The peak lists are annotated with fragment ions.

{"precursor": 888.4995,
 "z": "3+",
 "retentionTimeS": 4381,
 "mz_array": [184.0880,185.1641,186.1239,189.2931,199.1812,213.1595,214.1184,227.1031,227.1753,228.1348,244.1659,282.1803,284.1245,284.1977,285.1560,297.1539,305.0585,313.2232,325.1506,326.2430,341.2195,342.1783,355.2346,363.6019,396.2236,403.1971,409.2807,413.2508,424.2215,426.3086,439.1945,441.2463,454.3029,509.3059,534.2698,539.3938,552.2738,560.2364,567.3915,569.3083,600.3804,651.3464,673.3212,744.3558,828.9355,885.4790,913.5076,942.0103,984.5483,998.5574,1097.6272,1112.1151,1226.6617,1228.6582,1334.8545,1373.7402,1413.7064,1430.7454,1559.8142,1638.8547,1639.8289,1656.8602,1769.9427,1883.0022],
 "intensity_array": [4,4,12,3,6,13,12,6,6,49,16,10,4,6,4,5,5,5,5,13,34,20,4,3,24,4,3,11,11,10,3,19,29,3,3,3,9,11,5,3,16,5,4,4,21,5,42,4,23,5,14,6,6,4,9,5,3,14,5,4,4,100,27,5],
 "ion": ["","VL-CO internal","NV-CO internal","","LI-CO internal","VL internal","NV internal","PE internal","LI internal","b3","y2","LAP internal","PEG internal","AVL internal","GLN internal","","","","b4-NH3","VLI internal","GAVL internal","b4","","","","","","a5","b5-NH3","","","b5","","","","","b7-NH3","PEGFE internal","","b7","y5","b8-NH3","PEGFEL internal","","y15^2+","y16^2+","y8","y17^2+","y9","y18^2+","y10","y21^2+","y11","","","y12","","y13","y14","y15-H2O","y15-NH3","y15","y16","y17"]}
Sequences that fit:
1. GGLNVGAVLILPEGFELAPTDRISPK (confidence 99%)
Monoisotopic mass: 2662.4694 Da
Precursor mass error: +2.7 ppm
Matched intensity: 82%
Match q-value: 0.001
Neutral mass: 2662.477 Da
Order taken from the database: G1-L3, G6-A7, P19-D21, R22-S24, P25-K26

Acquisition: Protease used: trypsin. Fragmentation by HCD; spectra measured on Q Exactive HF.